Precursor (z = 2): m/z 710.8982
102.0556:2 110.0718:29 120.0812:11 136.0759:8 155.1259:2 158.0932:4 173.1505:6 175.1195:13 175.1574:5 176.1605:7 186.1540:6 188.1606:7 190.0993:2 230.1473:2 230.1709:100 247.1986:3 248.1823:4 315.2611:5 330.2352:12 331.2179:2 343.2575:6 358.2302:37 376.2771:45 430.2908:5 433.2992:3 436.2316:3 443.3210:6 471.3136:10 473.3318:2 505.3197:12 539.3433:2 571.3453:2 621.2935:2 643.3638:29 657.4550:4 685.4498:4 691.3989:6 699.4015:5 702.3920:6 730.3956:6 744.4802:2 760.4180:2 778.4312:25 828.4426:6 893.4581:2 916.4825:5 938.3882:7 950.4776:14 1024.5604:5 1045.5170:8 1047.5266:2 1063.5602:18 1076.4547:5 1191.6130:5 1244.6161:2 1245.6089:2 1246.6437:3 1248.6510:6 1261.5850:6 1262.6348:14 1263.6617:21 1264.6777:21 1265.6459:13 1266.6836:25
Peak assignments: 376.2771 -> y1 +K[TMT6plex], 505.3197 -> y2 +E, 691.3989 -> y3 +W, 778.4312 -> y4 +S, 893.4581 -> y5 +D, 950.4776 -> y6 +G, 1063.5602 -> y7 +I, 358.2302 -> b1 +[TMT6plex]-Q, 471.3136 -> b2 +I, 643.3638 -> b4 +GD, 730.3956 -> b5 +S, 916.4825 -> b6 +W, 1045.5170 -> b7 +E, 760.4180 -> y4-H2O, 330.2352 -> a1, 443.3210 -> a2, 102.0556 -> immonium E, 230.1709 -> tag ion
Matches: {"[TMT6plex]-QIGDSWEK[TMT6plex]": "firm"}
Monoisotopic mass: 1419.7764 Da
Intensity explained: 53%
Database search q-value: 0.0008
From protein: Fibronectin (FN1, P02751)
Precursor neutral mass: 1419.782 Da

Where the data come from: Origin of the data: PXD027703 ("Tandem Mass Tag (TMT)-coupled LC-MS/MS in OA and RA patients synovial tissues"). Origin (species): Homo sapiens. Sample conditions: run type: fraction series; material: synovial tissue; mixed groups: rheumatoid arthritis pools and osteoarthritis pools; extract: high pH reversed-phase peptide fraction. Proteolysis was carried out with trypsin. Fragmentation was carried out by HCD, with Q Exactive as the instrument.